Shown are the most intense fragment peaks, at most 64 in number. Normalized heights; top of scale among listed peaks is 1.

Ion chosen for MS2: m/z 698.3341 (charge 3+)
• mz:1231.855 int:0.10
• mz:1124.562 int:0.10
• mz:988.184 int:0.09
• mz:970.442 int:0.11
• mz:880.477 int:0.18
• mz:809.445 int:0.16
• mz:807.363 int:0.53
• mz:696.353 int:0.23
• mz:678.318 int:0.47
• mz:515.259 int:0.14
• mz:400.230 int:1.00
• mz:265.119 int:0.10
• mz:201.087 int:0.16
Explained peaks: y(3) +PQR 400.23; y(4) +D 515.26; y(5) +Y 678.32; y(6) +E 807.36; y(7) +Y 970.44; b(7) 696.35; b(8) +L 809.45; b(9) +A 880.48; EA internal 201.09
Interpretation: LPDLEAGLAENYEYDPQR [90%]
PTMs: none
Explained intensity: 88%
Bond coverage: 8 of 17
Species: Ramazzottius varieornatus
Neutral mass: 2091.980 Da
Residues the ladder does not order: L1-G7, E10-N11, P16-R18

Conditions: Organisms in this study: Ramazzottius varieornatus and Hypsibius exemplaris. Experimental condition: material: storage cells; treatment: starved 48 h. Cleaved with trypsin. Peptides were fragmented with HCD and the spectra were recorded on Orbitrap Exploris 480.